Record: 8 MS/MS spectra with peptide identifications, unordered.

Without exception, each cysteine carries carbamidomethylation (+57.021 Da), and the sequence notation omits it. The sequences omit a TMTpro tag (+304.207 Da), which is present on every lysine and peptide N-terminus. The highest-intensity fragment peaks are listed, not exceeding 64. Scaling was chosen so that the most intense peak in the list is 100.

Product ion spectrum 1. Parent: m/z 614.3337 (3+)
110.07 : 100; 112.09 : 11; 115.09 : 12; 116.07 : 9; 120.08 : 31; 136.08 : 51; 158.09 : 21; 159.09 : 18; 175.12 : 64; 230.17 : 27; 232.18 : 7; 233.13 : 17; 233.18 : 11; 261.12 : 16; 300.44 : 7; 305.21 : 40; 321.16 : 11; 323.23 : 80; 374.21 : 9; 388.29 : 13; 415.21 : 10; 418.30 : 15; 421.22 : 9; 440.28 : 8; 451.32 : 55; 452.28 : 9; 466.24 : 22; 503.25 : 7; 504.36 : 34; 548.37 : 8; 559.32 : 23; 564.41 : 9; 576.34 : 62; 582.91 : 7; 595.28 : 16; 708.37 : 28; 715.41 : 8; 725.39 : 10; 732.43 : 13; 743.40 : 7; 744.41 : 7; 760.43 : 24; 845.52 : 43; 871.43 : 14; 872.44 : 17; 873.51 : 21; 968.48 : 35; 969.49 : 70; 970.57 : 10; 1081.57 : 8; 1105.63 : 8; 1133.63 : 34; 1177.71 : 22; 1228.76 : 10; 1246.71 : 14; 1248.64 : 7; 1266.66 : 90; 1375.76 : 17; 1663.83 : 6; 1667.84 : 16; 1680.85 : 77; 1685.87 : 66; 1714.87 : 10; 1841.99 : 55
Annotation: y1 +R = 175.12 | y3 +QY = 466.24 | y4 +E = 595.28 | y5 +L = 708.37 | y6 +Y = 871.43 | y7 +P = 968.48 | y8 +L = 1081.57 | b2 +RD = 576.34 | b4 +PS = 760.43 | b5 +L = 873.51 | b6 +P = 970.57 | b7 +Y = 1133.63 | b8 +L = 1246.71 | b9 +E = 1375.76 | y1-17 = 158.09 | y2-17 = 321.16 | y10-17 = 1248.64 | b2-17 = 559.32 | b4-17 = 743.40 | a4 = 732.43 | a5 = 845.52 | a7 = 1105.63 | LPY internal = 374.21 | PYLE internal = 503.25 | Imm-R-17 = 112.09 | Imm-Y = 136.08 | cleaved tag = 305.21
Call: RDPSLPYLEQYR (0.99)

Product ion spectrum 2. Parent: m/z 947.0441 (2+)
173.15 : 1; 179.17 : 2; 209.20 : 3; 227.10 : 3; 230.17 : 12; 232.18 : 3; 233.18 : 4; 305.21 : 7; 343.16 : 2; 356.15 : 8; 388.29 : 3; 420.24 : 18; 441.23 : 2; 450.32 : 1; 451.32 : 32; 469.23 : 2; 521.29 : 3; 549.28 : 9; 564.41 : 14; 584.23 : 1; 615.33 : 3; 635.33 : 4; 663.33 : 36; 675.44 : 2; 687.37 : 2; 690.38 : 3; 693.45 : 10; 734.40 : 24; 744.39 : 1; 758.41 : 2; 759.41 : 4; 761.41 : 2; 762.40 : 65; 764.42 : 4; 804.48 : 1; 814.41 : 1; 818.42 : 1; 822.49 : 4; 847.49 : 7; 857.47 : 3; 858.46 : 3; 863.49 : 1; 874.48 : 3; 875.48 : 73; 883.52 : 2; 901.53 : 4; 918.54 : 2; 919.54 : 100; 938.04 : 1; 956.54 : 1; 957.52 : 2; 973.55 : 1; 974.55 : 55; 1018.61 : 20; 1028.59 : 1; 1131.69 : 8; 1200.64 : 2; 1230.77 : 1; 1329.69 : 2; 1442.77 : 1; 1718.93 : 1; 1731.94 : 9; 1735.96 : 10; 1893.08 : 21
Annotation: y1 +K = 451.32 | y2 +I = 564.41 | y3 +E = 693.45 | y4 +E = 822.49 | y5 +P = 919.54 | y6 +V = 1018.61 | y7 +I = 1131.69 | y8 +V = 1230.77 | b1 +D = 420.24 | b2 +E = 549.28 | b3 +N = 663.33 | b4 +V = 762.40 | b5 +I = 875.48 | b6 +V = 974.55 | b8 +PE = 1200.64 | b9 +E = 1329.69 | b10 +I = 1442.77 | y3-18 = 675.44 | y4-18 = 804.48 | y5-18 = 901.53 | b4-18 = 744.39 | b5-18 = 857.47 | b5-17 = 858.46 | b6-18 = 956.54 | b6-17 = 957.52 | a2 = 521.29 | a3 = 635.33 | a4 = 734.40 | a5 = 847.49 | parent-18^2+ = 938.04 | parent = 1893.08 | PE internal = 227.10 | ENV internal = 343.16 | PEE internal = 356.15 | PEEI internal = 469.23 | cleaved tag = 305.21
Call: DENVIVPEEIK (0.99)

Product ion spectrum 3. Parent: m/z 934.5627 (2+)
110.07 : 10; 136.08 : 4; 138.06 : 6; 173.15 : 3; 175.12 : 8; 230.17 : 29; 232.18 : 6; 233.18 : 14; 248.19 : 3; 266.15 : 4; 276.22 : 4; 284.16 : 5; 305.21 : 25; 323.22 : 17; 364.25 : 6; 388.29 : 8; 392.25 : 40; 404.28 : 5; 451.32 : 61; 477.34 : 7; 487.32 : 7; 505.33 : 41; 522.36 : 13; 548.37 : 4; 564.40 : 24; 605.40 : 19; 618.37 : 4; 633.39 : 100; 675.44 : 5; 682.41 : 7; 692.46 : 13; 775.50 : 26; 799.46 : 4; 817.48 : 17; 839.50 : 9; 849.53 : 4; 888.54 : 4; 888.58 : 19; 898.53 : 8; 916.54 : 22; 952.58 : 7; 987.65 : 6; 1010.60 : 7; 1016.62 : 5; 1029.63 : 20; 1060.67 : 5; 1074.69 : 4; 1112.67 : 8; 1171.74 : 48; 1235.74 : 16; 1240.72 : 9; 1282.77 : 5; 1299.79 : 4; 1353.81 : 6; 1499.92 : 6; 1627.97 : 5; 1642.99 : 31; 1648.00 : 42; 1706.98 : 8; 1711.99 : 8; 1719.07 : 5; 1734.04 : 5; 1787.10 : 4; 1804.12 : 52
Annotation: y1 +K = 451.32 | y2 +L = 564.40 | y3 +Q = 692.46 | y4 +M[+15.9949] = 839.50 | y5 +L = 952.58 | y8 +PSV = 1235.74 | y8^2+ = 618.37 | b1 +S = 392.25 | b2 +L = 505.33 | b3 +Q = 633.39 | b5 +PS = 817.48 | b6 +V = 916.54 | b7 +L = 1029.63 | y3-17 = 675.44 | y4-64 = 775.50 | y5-64 = 888.58 | y6-64 = 987.65 | y7-64 = 1074.69 | y8-64 = 1171.74 | y9-64 = 1299.79 | b2-18 = 487.32 | b5-18 = 799.46 | b6-18 = 898.53 | b8-64 = 1112.67 | b9-64 = 1240.72 | b10-64 = 1353.81 | a1 = 364.25 | a2 = 477.34 | a3 = 605.40 | PSV-18 internal = 266.15 | PSV internal = 284.16 | cleaved tag = 305.21
Call: SLQPSVLM[+15.9949]QLK (0.99)

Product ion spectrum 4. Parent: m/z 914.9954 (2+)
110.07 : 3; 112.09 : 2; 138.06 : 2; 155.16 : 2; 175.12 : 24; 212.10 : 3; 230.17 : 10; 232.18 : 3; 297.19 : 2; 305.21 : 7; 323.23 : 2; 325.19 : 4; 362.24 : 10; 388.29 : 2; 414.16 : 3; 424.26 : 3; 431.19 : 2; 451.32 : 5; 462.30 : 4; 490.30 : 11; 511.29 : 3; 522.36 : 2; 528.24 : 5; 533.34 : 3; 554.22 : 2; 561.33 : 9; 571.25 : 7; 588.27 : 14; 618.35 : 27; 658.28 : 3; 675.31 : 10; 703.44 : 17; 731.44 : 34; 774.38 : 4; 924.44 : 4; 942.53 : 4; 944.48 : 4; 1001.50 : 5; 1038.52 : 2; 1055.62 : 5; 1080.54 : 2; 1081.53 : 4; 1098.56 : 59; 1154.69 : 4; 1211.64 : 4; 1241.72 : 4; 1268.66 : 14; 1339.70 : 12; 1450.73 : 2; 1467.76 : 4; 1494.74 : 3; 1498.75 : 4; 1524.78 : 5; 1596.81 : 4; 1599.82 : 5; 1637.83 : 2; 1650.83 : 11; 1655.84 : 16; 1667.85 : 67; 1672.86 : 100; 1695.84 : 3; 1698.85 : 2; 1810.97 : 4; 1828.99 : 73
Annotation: y1 +R = 175.12 | y6 = 588.27 | y7 +S = 675.31 | y8 +V = 774.38 | y10 +GL = 944.48 | y11 +G = 1001.50 | y12 +P = 1098.56 | y13 +L = 1211.64 | y14 +G = 1268.66 | y15 +A = 1339.70 | y16 +Q = 1467.76 | b1 +G = 362.24 | b2 +Q = 490.30 | b3 +A = 561.33 | b4 +G = 618.35 | b5 +L = 731.44 | b8 +PGG = 942.53 | b9 +L = 1055.62 | b10 +V = 1154.69 | b11 +S = 1241.72 | y6-17 = 571.25 | y7-17 = 658.28 | y12-18 = 1080.54 | y12-17 = 1081.53 | y16-17 = 1450.73 | a2 = 462.30 | a3 = 533.34 | a5 = 703.44 | parent = 1828.99 | PGG internal = 212.10 | GLPG internal = 325.19 | PGSGD internal = 414.16 | PGGLV internal = 424.26 | PGGLVS internal = 511.29 | Imm-R-17 = 112.09 | cleaved tag = 305.21
Call: GQAGLPGGLVSPGSGDR (0.99)

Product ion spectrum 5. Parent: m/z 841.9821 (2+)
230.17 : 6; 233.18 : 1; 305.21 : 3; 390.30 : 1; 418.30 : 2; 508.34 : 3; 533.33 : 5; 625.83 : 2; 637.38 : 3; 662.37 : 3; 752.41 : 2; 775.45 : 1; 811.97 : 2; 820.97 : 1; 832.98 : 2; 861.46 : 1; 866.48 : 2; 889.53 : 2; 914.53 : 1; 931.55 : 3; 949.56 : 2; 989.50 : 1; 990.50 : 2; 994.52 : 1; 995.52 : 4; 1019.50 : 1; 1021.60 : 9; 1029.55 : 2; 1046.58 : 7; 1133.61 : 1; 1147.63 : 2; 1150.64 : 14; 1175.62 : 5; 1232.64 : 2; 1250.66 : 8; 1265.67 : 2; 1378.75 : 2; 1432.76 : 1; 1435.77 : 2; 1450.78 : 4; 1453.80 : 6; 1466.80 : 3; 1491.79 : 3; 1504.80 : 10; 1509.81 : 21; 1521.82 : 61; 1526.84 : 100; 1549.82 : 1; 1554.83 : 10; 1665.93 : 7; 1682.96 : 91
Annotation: y2 +GK = 508.34 | y3 +E = 637.38 | y4 +D = 752.41 | y6 +LR = 1021.60 | y7 +E = 1150.64 | y8 +D = 1265.67 | b1 +L = 418.30 | b2 +D = 533.33 | b3 +E = 662.37 | b4 +L = 775.45 | b5 +R = 931.55 | b6 +D = 1046.58 | b7 +E = 1175.62 | b8 +G = 1232.64 | y7-17 = 1133.61 | b5-17 = 914.53 | b6-17 = 1029.55 | a1 = 390.30 | a7 = 1147.63 | parent-18^2+ = 832.98 | parent = 1682.96 | cleaved tag = 305.21
Call: LDELRDEGK (0.99)

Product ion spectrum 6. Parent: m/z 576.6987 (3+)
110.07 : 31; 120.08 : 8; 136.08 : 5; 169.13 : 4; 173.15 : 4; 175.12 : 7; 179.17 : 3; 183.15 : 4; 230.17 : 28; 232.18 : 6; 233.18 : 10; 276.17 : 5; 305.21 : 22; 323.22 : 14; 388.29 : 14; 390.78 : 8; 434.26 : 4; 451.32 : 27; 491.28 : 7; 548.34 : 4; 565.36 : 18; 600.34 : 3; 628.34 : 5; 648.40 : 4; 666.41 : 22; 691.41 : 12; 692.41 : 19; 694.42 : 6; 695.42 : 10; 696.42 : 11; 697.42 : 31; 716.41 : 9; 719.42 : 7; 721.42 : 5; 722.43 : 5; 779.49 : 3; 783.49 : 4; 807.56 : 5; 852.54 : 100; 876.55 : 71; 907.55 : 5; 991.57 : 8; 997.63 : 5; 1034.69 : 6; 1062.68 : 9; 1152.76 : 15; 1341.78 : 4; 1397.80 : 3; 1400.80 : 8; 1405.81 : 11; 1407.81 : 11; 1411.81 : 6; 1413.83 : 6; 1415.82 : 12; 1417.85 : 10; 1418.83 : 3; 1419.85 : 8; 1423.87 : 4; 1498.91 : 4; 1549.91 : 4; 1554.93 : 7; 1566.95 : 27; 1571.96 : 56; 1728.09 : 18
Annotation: y1 +K = 451.32 | y2 +N = 565.36 | y3 +T = 666.41 | y4 +L = 779.49 | y5 +P = 876.55 | y6 +D = 991.57 | b2 +KD = 852.54 | b4 +PL = 1062.68 | y2-17 = 548.34 | y3-18 = 648.40 | a4 = 1034.69 | parent = 1728.09 | cleaved tag = 305.21
Call: KDPLTNK (0.99)

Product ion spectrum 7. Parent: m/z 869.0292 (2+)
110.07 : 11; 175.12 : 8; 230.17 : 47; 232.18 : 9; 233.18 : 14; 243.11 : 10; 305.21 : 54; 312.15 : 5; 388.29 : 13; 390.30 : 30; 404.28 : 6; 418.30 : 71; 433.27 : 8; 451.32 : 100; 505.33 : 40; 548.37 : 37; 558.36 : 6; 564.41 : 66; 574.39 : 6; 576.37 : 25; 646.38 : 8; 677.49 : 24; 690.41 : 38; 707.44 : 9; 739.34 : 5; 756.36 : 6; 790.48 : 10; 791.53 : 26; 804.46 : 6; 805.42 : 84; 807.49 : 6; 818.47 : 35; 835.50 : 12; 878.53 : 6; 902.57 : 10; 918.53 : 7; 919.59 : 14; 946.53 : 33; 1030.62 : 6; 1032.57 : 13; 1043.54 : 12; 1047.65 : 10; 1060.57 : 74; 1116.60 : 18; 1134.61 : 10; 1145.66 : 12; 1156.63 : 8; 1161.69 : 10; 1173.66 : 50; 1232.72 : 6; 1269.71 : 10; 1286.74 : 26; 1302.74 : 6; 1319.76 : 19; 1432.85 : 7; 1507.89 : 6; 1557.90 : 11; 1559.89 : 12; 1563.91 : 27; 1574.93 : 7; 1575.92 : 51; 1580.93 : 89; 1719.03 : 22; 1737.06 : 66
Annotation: y1 +K = 451.32 | y2 +L = 564.41 | y3 +I = 677.49 | y4 +N = 791.53 | y5 +Q = 919.59 | y6 +Q = 1047.65 | y7 +N = 1161.69 | y8 +A = 1232.72 | y9 +S = 1319.76 | b1 +L = 418.30 | b2 +S = 505.33 | b3 +A = 576.37 | b4 +N = 690.41 | b5 +Q = 818.47 | b6 +Q = 946.53 | b7 +N = 1060.57 | b8 +I = 1173.66 | b9 +L = 1286.74 | y5-17 = 902.57 | y6-17 = 1030.62 | y9-17 = 1302.74 | b3-18 = 558.36 | b7-17 = 1043.54 | b8-17 = 1156.63 | b9-17 = 1269.71 | a1 = 390.30 | a3 = 548.37 | a5 = 790.48 | a6 = 918.53 | a7 = 1032.57 | a8 = 1145.66 | parent = 1737.06 | NQ internal = 243.11 | cleaved tag = 305.21
Call: LSANQQNILK (0.99)

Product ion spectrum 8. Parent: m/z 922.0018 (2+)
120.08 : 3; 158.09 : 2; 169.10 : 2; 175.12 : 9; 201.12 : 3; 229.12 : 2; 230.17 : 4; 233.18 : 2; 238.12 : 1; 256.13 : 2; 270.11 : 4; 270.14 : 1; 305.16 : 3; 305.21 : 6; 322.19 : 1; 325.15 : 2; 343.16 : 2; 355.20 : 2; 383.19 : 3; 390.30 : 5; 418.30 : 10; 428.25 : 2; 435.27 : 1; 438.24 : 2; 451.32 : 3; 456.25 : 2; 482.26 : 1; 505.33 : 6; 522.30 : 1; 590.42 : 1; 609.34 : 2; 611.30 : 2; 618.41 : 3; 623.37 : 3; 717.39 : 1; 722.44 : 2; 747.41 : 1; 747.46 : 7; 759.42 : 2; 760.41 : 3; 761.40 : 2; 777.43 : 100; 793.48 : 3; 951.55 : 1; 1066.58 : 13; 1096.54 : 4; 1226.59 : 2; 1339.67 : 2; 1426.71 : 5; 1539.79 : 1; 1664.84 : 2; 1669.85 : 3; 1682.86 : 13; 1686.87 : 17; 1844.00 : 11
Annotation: y1 +R = 175.12 | y2 +F = 322.19 | y3 +L = 435.27 | y4 +S = 522.30 | y5 +S = 609.34 | y7 +PA = 777.43 | y10 +FGD = 1096.54 | b1 +L = 418.30 | b2 +S = 505.33 | b3 +L = 618.41 | b4 +E = 747.46 | b6 +FG = 951.55 | b7 +D = 1066.58 | y1-17 = 158.09 | y2-17 = 305.16 | y7-18 = 759.42 | a1 = 390.30 | a3 = 590.42 | PA internal = 169.10 | SL internal = 201.12 | PAS-18 internal = 238.12 | PAS internal = 256.13 | GDP internal = 270.11 | PASS internal = 343.16 | PASSL internal = 456.25 | Imm-F = 120.08 | cleaved tag = 305.21
Call: LSLEFGDPASSLFR (0.99)

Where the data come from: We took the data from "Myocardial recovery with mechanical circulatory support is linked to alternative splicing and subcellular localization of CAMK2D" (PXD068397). The sample is from Homo sapiens. The enzyme used for digestion was trypsin. The instrument was Q Exactive HF-X. Peaks come from MaxQuant's processed lists, in which most multiply charged fragments are given as 1+.